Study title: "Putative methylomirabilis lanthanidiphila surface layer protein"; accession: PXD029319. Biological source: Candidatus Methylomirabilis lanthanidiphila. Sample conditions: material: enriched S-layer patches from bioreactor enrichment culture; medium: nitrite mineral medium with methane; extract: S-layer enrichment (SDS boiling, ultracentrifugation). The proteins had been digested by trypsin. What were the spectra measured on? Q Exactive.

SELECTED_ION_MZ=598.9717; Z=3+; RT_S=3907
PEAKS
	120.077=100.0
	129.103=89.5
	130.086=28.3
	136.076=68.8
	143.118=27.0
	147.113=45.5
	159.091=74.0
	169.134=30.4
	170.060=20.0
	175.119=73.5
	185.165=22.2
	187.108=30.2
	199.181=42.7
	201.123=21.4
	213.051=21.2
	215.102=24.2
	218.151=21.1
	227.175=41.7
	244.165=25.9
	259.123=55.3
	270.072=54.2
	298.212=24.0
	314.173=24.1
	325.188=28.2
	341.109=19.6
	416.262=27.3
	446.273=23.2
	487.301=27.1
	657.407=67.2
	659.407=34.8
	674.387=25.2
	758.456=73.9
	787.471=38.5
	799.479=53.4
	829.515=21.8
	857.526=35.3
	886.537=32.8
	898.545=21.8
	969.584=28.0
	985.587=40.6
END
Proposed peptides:
  D[Dehydrated]DGATGDPVQVTGLALGAR (45%)
  DD[Dehydrated]GATGDPVQVTGLALGAR (45%)
Taxon: Candidatus Methylomirabilis; Neutral mass: 1793.893 Da
Explained peaks under the best match:
175.119	y1
416.262	y4
487.301	y5
657.407	y7
758.456	y8
857.526	y9
985.587	y10
213.051	b2
270.072	b3
341.109	b4
298.212	internal LAL
325.188	internal PVQ